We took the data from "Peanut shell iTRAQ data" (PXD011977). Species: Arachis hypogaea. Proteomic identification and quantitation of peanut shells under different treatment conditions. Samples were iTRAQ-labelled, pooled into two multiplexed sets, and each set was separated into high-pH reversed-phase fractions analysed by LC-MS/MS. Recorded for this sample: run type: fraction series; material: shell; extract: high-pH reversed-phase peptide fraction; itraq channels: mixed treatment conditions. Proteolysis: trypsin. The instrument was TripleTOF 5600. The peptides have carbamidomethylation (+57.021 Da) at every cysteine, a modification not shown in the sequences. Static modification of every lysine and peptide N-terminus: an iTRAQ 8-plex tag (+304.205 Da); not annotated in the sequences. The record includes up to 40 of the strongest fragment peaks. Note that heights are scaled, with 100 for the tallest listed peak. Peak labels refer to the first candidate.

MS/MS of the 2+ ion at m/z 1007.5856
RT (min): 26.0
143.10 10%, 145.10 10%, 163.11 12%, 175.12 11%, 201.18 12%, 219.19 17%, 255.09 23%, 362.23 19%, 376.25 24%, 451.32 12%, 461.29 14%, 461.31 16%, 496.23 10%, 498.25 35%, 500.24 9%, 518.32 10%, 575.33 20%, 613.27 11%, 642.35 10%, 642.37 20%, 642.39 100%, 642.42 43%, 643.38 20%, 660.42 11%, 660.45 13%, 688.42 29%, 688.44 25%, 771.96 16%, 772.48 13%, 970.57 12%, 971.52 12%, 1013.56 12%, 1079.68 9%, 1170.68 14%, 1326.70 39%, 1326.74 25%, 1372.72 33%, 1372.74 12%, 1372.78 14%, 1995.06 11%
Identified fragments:
- y1, 175.12
- b1, 362.23
- b2, 461.31
- b3, 518.32
- y6, 642.39
- b5, 688.44
- b8, 970.57
- b10, 1170.68
- y13, 1326.70
- b12, 1372.74
Leading candidate: GVGGLPGQSLSDPSIIGR 45%; alternatively GVGGLPGQSLSDPSLIGR 45%
Precursor neutral mass: 2013.157 Da